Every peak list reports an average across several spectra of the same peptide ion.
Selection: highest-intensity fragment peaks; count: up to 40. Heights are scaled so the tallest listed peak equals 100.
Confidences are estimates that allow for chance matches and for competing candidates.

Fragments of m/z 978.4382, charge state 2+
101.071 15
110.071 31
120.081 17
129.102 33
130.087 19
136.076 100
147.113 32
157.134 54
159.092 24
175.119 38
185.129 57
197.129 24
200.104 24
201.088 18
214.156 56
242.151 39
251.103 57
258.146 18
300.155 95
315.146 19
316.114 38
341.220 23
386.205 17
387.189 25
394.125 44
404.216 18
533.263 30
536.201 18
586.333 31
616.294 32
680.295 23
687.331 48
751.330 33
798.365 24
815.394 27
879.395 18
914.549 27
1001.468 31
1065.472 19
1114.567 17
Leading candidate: IADYDAELWQAM(ox)EQEK (prob. 0.99)
Modified residues: oxidation on M12
Chemical formula: C85H126N20O31S
Theoretical neutral mass: 1954.8619 Da
Bonds covered: 9 of 15
Protein match: Serine hydroxymethyltransferase (glyA, P0A825)
Order not fixed by the main ion series: I1-A2, Y4-L8, Q14-E15
Fragment ions: 136.076: imm(Y), 300.155: b3+, 185.129: b2+, 157.134: a2+, 687.331: y6-CH4SO+, 394.125: int. DYD, 316.114: int. DAE, 751.330: y6+, 129.102: y1-H2O+, 616.294: y5-CH4SO+, 147.113: y1+, 1001.468: y8-CH4SO+, 533.263: y4+, 815.394: y7-CH4SO+, 387.189: y3-NH3+, 159.092: imm(W), 200.104: int. QA, 680.295: y5+, 315.146: int. WQ, 130.087: y1-NH3+, 1065.472: y8+, 404.216: y3+, 879.395: y7+, 258.146: y2-H2O+, 201.088: int. AE, 1114.567: y9-CH4SO+, 386.205: y3-H2O+, 101.071: imm(Q)

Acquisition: The analysed material came from Escherichia coli. The data were collected using HCD fragmentation.